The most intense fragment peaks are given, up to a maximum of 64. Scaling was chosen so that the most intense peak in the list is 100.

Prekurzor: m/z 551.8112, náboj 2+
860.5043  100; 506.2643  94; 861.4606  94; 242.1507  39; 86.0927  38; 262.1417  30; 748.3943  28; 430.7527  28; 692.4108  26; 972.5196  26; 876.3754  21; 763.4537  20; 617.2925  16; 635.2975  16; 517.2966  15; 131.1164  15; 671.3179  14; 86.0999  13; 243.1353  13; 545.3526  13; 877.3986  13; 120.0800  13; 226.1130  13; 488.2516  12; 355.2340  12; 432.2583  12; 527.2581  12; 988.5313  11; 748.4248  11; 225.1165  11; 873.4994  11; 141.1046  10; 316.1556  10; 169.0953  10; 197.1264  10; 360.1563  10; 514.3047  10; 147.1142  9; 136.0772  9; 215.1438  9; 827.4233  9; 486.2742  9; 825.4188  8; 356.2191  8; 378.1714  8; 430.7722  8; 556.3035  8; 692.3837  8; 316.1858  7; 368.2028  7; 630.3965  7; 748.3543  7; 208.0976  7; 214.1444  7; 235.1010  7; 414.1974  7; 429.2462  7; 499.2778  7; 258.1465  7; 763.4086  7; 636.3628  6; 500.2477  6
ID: LQLLEPFDK
Certainty: secure
Close rivals: none
Calculated mass: 1101.6070 Da; Matched intensity: 39%; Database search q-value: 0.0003; Source protein: Aconitate hydratase, mitochondrial (ACO2, Q99798); Location: 565-573; Organism: Homo sapiens; Observed mass: 1101.608 Da; Order not shown by the fragments: L1-Q2, P6-F7
Peaks accounted for:
860.5043  100 (unknown); 506.2643  94 (y4); 861.4606  94 (y7); 242.1507  39 (b2); 86.0927  38 (unknown); 262.1417  30 (y2); 748.3943  28 (y6); 430.7527  28 (unknown); 692.4108  26 (unknown); 972.5196  26 (y8-NH3); 876.3754  21 (unknown); 763.4537  20 (unknown); 617.2925  16 (y5-H2O); 635.2975  16 (y5); 517.2966  15 (unknown); 131.1164  15 (unknown); 671.3179  14 (unknown); 86.0999  13 (unknown); 243.1353  13 (unknown); 545.3526  13 (unknown); 877.3986  13 (unknown); 120.0800  13 (imm F); 226.1130  13 (unknown); 488.2516  12 (y4-H2O); 355.2340  12 (b3); 432.2583  12 (unknown); 527.2581  12 (unknown); 988.5313  11 (unknown); 748.4248  11 (unknown); 225.1165  11 (unknown); 873.4994  11 (unknown); 141.1046  10 (unknown); 316.1556  10 (unknown); 169.0953  10 (unknown); 197.1264  10 (unknown); 360.1563  10 (internal PFD); 514.3047  10 (unknown); 147.1142  9 (y1); 136.0772  9 (unknown); 215.1438  9 (unknown); 827.4233  9 (unknown); 486.2742  9 (unknown); 825.4188  8 (unknown); 356.2191  8 (internal LLE); 378.1714  8 (unknown); 430.7722  8 (unknown); 556.3035  8 (unknown); 692.3837  8 (unknown); 316.1858  7 (unknown); 368.2028  7 (unknown); 630.3965  7 (unknown); 748.3543  7 (unknown); 208.0976  7 (unknown); 214.1444  7 (unknown); 235.1010  7 (unknown); 414.1974  7 (unknown); 429.2462  7 (unknown); 499.2778  7 (unknown); 258.1465  7 (unknown); 763.4086  7 (unknown); 636.3628  6 (unknown); 500.2477  6 (unknown)

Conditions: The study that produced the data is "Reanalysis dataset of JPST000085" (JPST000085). The sample is from Homo sapiens. Sample details: strain: 585A1 induced pluripotent stem cell line; material: cells. The proteins were cleaved with trypsin. The measurements were made on TripleTOF 5600.